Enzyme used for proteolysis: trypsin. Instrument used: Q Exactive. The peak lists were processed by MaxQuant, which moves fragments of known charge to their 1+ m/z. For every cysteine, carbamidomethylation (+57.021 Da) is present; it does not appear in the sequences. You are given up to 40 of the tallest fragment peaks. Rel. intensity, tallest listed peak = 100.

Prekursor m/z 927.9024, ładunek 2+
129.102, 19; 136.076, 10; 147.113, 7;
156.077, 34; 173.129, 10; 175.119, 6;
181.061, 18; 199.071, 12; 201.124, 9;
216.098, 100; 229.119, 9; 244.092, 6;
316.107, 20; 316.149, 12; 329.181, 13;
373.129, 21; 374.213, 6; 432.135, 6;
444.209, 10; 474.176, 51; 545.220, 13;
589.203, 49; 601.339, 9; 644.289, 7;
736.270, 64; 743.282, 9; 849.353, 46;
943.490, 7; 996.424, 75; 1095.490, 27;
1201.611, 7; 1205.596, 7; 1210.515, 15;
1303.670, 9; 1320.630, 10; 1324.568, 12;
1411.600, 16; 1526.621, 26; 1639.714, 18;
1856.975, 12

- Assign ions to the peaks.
  b2 = 216.098, y8 = 996.424, y6 = 736.270, y4 = 474.176, y5 = 589.203, y7 = 849.353, y1 = 156.077, y9 = 1095.490, y13 = 1526.621, y3 = 373.129, y2 = 316.107, y14 = 1639.714, y12 = 1411.600, y10 = 1210.515, b3 = 329.181, internal LDS = 316.149, b2-NH3 = 199.071, y11 = 1324.568, b4 = 444.209, b7-NH3 = 743.282, internal LD-CO = 201.124, internal LD = 229.119, internal DSND = 432.135

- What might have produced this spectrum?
  SQLDSNDVFLFDTGCH
P(correct): 99%

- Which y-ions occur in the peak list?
  y1, y2, y3, y4, y5, y6, y7, y8, y9, y10, y11, y12, y13 and y14.

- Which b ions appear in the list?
  b2, b3 and b4.

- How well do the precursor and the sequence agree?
  With a calculated m/z of 927.9018, the error comes to +0.7 ppm.

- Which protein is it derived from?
  Gelsolin-like domain-containing protein (NEMVEDRAFT_v1g98476, A7RZ88), residues 282 to 297.